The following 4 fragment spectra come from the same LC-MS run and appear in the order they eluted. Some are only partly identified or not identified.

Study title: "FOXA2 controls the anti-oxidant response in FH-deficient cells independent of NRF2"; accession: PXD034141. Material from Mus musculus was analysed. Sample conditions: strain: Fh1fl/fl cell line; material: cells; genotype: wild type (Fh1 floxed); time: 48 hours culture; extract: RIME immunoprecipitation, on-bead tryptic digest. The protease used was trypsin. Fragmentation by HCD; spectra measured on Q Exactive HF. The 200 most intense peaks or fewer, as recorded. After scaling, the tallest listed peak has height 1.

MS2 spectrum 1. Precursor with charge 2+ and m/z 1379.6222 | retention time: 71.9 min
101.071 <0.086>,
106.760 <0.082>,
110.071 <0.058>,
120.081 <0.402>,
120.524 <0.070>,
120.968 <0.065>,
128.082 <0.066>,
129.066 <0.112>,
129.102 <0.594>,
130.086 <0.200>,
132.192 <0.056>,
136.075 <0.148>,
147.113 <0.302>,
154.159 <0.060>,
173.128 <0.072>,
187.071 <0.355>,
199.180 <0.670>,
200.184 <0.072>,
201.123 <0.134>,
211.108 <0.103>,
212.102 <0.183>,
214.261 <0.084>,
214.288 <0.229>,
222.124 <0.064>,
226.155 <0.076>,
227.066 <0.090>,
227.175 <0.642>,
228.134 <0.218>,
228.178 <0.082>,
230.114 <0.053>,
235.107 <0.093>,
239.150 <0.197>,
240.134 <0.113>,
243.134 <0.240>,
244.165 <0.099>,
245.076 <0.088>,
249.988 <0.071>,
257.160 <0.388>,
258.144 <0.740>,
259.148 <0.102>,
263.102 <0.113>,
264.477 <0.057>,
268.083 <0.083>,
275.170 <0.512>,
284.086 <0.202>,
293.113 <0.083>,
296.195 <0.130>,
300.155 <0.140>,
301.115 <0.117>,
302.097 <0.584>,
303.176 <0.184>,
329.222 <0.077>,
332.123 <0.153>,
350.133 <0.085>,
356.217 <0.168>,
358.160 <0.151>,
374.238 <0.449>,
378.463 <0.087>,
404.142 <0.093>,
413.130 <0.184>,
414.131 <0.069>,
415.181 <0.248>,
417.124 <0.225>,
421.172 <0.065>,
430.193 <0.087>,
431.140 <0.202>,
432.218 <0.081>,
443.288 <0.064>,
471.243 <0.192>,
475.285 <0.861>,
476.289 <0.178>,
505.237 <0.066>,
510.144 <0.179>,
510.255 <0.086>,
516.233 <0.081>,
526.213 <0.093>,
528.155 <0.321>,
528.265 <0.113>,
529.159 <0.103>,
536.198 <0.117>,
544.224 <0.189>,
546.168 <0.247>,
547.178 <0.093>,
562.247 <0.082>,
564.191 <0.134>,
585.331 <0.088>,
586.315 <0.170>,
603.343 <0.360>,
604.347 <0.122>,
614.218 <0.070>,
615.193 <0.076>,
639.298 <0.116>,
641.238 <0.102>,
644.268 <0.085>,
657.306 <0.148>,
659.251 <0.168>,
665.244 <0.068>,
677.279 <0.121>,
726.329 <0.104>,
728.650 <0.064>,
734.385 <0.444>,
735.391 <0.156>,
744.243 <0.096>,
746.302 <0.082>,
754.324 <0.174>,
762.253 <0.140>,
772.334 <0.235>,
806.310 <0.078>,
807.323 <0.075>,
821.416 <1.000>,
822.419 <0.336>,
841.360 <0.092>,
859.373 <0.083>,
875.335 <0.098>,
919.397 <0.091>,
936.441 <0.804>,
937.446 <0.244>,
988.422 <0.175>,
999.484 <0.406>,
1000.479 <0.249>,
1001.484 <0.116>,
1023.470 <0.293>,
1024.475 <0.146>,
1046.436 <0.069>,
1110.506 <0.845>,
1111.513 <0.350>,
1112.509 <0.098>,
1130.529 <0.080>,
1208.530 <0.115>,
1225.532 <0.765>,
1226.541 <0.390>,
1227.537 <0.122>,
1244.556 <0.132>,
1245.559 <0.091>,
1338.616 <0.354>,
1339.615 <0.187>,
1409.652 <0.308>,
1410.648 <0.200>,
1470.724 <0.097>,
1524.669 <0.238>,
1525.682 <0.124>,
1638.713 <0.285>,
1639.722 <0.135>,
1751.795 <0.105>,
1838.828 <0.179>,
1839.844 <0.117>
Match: LLEDGEDFSLNDALDSSN[Deamidated]SMQTVQK isolated at M+1 [strong, 90%]
Bond coverage: 23 of 24; Species: Mus musculus
Identified fragments: 821.416 (y7), 475.285 (y4), 1110.506 (y10), 936.441 (y8), 1225.532 (y11), 258.144 (y2-NH3), 199.180 (a2), 227.175 (b2), 129.102 (y1-H2O), 302.097 (int. EDG), 275.170 (y2), 374.238 (y3), 734.385 (y6), 120.081 (immonium F), 1226.541 (y11 M+1), 257.160 (y2-H2O), 603.343 (y5), 187.071 (int. GE), 1338.616 (y12), 1111.513 (y10 M+1), 822.419 (y7 M+1), 1409.652 (y13), 147.113 (y1), 1023.470 (y9), 1638.713 (y15), 415.181 (int. LEDG), 937.446 (y8 M+1), 243.134 (int. LE), 1524.669 (y14), 772.334 (b7), 417.124 (int. DGED), 228.134 (int. LN), 284.086 (int. EDG-H2O), 431.140 (int. EDGE), 1410.648 (y13 M+1), 130.086 (y1-NH3), 471.243 (b4), 1339.615 (y12 M+1), 212.102 (int. QT-H2O), 1838.828 (y17), 476.289 (y4 M+1), 988.422 (b9-H2O), 754.324 (b7-H2O), 586.315 (y5-NH3), 356.217 (b3), 735.391 (y6 M+1), 332.123 (int. DFS-H2O), 358.160 (int. LED), 657.306 (b6), 1024.475 (y9 M+1), 300.155 (int. DAL), 1639.722 (y15 M+1), 201.123 (int. SL), 1525.682 (y14 M+1), 604.347 (y5 M+1), 1227.537 (y11 M+2), 301.115 (int. NDA), 1839.844 (y17 M+1), 639.298 (b6-H2O), 528.265 (b5), 263.102 (int. DF), 1751.795 (y16), 259.148 (y2-NH3 M+1), 1112.509 (y10 M+2), 235.107 (int. FS), 919.397 (b8), 227.066 (int. ED-H2O), 245.076 (int. ED), 585.331 (y5-H2O), 430.193 (int. SLND), 101.071 (immonium Q), 510.255 (b5-H2O), 350.133 (int. DFS), 228.178 (b2 M+1), 200.184 (a2 M+1), 173.128 (int. SL-CO), 230.114 (int. QT)

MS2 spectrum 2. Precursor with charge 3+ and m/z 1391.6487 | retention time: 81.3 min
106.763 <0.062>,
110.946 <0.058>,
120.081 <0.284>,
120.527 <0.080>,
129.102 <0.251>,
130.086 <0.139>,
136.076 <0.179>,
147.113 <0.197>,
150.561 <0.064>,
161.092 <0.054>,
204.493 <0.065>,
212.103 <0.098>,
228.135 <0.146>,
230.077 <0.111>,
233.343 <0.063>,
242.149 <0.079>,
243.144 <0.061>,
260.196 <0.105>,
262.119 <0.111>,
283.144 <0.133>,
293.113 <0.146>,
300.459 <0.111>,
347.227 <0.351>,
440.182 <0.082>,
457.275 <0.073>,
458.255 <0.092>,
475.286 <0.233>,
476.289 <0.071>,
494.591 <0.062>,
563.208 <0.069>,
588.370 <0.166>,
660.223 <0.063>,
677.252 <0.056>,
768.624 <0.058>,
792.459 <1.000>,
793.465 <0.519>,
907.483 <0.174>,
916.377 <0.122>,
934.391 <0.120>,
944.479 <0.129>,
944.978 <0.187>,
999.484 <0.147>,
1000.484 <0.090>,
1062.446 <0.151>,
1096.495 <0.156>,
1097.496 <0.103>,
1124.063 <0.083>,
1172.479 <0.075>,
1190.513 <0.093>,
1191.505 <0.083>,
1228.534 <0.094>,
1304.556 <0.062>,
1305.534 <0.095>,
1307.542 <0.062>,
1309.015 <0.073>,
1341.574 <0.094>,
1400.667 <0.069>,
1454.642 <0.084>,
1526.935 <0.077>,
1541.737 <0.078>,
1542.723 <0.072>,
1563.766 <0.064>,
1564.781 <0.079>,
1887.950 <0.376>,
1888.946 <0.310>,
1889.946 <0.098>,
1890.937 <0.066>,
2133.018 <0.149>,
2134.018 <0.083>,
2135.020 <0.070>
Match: ADN[Deamidated]NFNKEQQNAFYEILNMPNLNEEQRN[Deamidated]GFIQSLK [weak, 45%]; alternatively ADNN[Deamidated]FNKEQQNAFYEILNMPNLNEEQRN[Deamidated]GFIQSLK [very weak, 35%]; alternatively another sequence or form [very weak, 20%]
These differ only in where the modification sits.
Identified fragments, taking the likeliest candidate: 792.459 (y7), 793.465 (y7 M+1), 1887.950 (y16), 347.227 (y3), 1888.946 (y16 M+1), 120.081 (immonium F), 129.102 (y1-H2O), 475.286 (y4), 147.113 (y1), 944.978 (y16²⁺ M+1), 136.076 (immonium Y), 907.483 (y8), 588.370 (y5), 1062.446 (b9), 2133.018 (y18), 228.135 (int. LN), 293.113 (int. YE), 130.086 (y1-NH3), 944.479 (y16²⁺), 916.377 (b8-H2O), 934.391 (b8), 262.119 (int. NF), 230.077 (int. N[Deamidated]N), 260.196 (y2), 1889.946 (y16 M+2), 212.103 (int. PN), 1190.513 (b10), 458.255 (y4-NH3), 2134.018 (y18 M+1), 440.182 (int. FYE), 1564.781 (y13 M+1), 242.149 (int. IQ), 457.275 (y4-H2O), 476.289 (y4 M+1), 2135.020 (y18 M+2), 563.208 (b5), 1890.937 (y16 M+3), 1563.766 (y13), 660.223 (b6-NH3), 1304.556 (b11), 243.144 (int. NK), 677.252 (b6)

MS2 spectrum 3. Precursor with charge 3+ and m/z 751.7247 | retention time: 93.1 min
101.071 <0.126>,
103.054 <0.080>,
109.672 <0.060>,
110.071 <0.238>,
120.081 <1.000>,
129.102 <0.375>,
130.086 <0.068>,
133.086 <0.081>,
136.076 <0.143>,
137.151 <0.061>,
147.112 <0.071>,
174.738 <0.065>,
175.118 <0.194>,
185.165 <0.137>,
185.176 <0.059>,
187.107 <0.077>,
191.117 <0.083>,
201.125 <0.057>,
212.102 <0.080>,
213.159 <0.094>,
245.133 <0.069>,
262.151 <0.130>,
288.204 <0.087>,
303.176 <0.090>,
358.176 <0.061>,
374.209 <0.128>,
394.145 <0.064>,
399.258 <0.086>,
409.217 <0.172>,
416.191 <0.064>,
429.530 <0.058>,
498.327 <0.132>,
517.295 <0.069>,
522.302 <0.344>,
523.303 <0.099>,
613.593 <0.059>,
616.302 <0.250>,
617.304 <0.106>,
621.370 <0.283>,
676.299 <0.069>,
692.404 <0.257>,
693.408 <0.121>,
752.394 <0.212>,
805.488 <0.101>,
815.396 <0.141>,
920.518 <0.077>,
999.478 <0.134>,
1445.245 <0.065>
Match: VLTALLMETEDDDLAVIFSR isolated at M+2 [very strong, 99%]
Bond coverage: 10 of 19; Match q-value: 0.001; Species: Mus musculus
Identified fragments: 120.081 (immonium F), 522.302 (y4), 621.370 (y5), 692.404 (y6), 175.118 (y1), 409.217 (y3), 185.165 (a2), 498.327 (b5), 262.151 (y2), 693.408 (y6 M+1), 805.488 (y7), 523.303 (y4 M+1), 213.159 (b2), 399.258 (int. LTAL), 920.518 (y8), 245.133 (int. LM)

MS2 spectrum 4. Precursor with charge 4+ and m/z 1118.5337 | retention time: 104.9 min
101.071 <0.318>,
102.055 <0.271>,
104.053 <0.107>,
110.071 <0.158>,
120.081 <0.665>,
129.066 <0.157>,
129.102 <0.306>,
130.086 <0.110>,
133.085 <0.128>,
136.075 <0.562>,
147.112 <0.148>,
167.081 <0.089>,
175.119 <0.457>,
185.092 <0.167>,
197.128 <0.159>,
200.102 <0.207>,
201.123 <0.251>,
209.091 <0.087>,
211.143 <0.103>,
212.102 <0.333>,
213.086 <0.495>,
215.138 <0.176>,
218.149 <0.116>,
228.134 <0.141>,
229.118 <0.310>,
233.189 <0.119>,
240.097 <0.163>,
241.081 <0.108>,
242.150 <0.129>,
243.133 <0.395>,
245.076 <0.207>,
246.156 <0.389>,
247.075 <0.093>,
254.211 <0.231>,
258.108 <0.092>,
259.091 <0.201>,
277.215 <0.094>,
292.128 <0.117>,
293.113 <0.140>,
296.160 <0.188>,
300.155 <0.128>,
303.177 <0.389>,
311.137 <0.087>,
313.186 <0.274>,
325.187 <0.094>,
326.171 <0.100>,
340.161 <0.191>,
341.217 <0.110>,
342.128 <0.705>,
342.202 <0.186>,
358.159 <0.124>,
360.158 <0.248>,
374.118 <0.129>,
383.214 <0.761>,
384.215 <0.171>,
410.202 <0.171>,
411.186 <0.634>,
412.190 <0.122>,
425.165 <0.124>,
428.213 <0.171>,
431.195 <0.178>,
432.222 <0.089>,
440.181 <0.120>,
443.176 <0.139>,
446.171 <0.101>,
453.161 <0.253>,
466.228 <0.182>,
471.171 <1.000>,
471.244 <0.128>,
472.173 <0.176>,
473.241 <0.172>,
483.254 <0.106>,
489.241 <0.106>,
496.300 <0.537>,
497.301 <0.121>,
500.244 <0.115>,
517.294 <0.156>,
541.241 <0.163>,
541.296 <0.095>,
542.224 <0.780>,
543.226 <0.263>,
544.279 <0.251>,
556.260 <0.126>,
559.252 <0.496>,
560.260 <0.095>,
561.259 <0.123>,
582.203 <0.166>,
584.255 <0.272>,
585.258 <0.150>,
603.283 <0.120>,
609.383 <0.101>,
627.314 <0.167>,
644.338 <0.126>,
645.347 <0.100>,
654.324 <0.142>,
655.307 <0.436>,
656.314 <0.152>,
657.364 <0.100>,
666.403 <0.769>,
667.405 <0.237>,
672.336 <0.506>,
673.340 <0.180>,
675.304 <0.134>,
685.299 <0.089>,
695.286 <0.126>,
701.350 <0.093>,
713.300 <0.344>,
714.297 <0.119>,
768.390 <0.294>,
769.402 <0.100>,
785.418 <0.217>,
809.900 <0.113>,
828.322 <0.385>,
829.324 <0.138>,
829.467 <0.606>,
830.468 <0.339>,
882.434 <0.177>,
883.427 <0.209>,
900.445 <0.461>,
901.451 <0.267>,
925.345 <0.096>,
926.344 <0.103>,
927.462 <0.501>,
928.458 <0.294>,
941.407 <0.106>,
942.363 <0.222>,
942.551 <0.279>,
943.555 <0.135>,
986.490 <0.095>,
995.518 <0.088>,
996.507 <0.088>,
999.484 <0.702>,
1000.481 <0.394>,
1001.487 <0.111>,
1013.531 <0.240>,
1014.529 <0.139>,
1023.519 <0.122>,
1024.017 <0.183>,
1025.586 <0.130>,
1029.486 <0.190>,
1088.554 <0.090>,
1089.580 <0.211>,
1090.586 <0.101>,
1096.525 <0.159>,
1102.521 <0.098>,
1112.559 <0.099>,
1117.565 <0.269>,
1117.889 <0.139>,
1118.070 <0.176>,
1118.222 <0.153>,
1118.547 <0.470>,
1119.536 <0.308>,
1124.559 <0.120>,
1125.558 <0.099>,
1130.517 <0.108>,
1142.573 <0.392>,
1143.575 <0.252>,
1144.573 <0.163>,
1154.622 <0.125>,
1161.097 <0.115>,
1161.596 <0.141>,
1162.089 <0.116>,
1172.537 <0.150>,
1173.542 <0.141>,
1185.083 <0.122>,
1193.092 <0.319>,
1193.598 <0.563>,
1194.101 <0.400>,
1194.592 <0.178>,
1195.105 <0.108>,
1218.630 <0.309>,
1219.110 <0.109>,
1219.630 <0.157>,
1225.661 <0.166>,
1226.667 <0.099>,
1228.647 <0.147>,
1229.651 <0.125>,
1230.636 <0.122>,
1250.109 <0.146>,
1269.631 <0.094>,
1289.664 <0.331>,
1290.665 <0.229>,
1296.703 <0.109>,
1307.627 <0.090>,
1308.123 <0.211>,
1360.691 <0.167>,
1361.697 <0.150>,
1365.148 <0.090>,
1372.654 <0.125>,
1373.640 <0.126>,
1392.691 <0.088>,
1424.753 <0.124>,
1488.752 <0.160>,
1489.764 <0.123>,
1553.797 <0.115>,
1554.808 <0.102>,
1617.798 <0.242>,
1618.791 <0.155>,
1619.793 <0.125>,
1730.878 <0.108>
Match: QALDMILDLEPDEELEDN[Deamidated]PNQSDLIEQAAEM[Oxidation]LYGLIHAR isolated at M+2 [very weak, 35%]; alternatively QALDMILDLEPDEELEDNPNQSDLIEQAAEM[Oxidation]LYGLIHAR isolated at M+3 [very weak, 30%]; alternatively QALDMILDLEPDEELEDNPN[Deamidated]QSDLIEQAAEM[Oxidation]LYGLIHAR isolated at M+2 [very weak, 15%]; alternatively another sequence or form [very weak, 20%]
The extra dalton could be deamidation or an isotope peak.
Identified fragments, taking the likeliest candidate: 471.171 (int. EPDE), 542.224 (b5-NH3), 666.403 (y6), 383.214 (y3), 342.128 (int. EPD), 411.186 (b4-NH3), 829.467 (y7), 1193.598 (y21²⁺ M+1), 136.075 (immonium Y), 496.300 (y4), 672.336 (b6), 559.252 (b5), 213.086 (int. PD), 900.445 (b8), 175.119 (y1), 655.307 (b6-NH3), 1194.101 (y21²⁺ M+2), 243.133 (int. LE), 1142.573 (b10), 246.156 (y2), 713.300 (int. PDEELE), 830.468 (y7 M+1), 212.102 (int. PN), 1289.664 (y11), 1193.092 (y21²⁺), 101.071 (a1), 229.118 (int. LD), 1218.630 (y10), 768.390 (b7-NH3), 942.551 (y8), 313.186 (b3), 584.255 (int. PDEEL), 102.055 (immonium E), 901.451 (b8 M+1), 543.226 (b5-NH3 M+1), 1143.575 (b10 M+1), 201.123 (int. LD-CO), 360.158 (int. LDM), 1617.798 (y14), 1013.531 (b9), 667.405 (y6 M+1), 1290.665 (y11 M+1), 785.418 (b7), 1308.123 (y23²⁺), 1089.580 (y9), 883.427 (b8-NH3), 200.102 (b2), 245.076 (int. DE), 259.091 (int. EE), 340.161 (int. PNQ), 296.160 (b3-NH3), 342.202 (int. ILD), 1024.017 (y18²⁺ M+1), 673.340 (b6 M+1), 431.195 (int. ALDM), 882.434 (b8-H2O), 215.138 (int. LE-CO), 472.173 (int. EPDE M+1), 473.241 (int. LDMI), 384.215 (y3 M+1), 410.202 (b4-H2O), 428.213 (b4), 1360.691 (y12), 185.092 (int. PD-CO), 1225.661 (y11-CH4SO), 240.097 (int. EQ-H2O), 541.241 (b5-H2O), 1144.573 (b10 M+2), 1488.752 (y13), 110.071 (immonium H), 1219.630 (y10 M+1), 1618.791 (y14 M+1), 656.314 (b6-NH3 M+1), 1361.697 (y12 M+1), 585.258 (int. PDEEL M+1), 654.324 (b6-H2O), 1161.596 (y21-CH4SO²⁺ M+1), 1014.529 (b9 M+1), 943.555 (y8 M+1), 1025.586 (y9-CH4SO), 374.118 (int. DEE), 471.244 (int. LDLE), 300.155 (int. ALD), 644.338 (a6), 1619.793 (y14 M+2), 1154.622 (y10-CH4SO), 1372.654 (y24²⁺), 1424.753 (y13-CH4SO), 358.159 (int. DLE), 561.259 (b5 M+2), 1489.764 (y13 M+1), 412.190 (b4-NH3 M+1), 1023.519 (y18²⁺), 497.301 (y4 M+1), 1124.559 (b10-H2O), 714.297 (int. PDEELE M+1), 1162.089 (y21-CH4SO²⁺ M+2), 1161.097 (y21-CH4SO²⁺), 1553.797 (y14-CH4SO), 1296.703 (y12-CH4SO), 1730.878 (y15), 241.081 (int. EE-H2O), 104.053 (immonium M), 1554.808 (y14-CH4SO M+1), 609.383 (y5), 1090.586 (y9 M+1), 645.347 (a6 M+1), 1226.667 (y11-CH4SO M+1), 1125.558 (b10-H2O M+1), 560.260 (b5 M+1), 247.075 (int. DM), 258.108 (int. EQ), 996.507 (b9-NH3), 995.518 (b9-H2O)